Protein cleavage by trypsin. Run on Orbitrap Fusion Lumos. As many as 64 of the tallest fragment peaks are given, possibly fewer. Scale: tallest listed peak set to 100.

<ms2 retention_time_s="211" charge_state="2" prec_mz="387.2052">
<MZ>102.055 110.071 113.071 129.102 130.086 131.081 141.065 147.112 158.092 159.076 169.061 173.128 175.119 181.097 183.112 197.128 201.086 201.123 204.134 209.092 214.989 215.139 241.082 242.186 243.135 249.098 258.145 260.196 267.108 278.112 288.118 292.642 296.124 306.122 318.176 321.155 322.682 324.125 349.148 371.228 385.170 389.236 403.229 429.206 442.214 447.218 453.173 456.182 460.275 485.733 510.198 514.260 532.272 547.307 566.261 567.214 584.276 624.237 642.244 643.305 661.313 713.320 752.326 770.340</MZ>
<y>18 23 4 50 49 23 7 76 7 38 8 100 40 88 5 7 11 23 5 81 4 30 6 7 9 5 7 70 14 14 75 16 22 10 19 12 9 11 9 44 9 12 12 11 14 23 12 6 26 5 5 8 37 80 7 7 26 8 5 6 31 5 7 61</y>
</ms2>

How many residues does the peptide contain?
It has 7 residues.

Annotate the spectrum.
a1 (102.055), y1-H2O (129.102), y1-NH3 (130.086), y1 (147.112), b2-H2O (209.092), y2-H2O (242.186), y2 (260.196), SAE internal (288.118), b3-H2O (296.124), y6^2+ (322.682), y3-H2O (371.228), b4 (385.170), y3 (389.236), y4 (460.275), y5 (547.307)

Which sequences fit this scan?
1. EPSAEIK: 0.99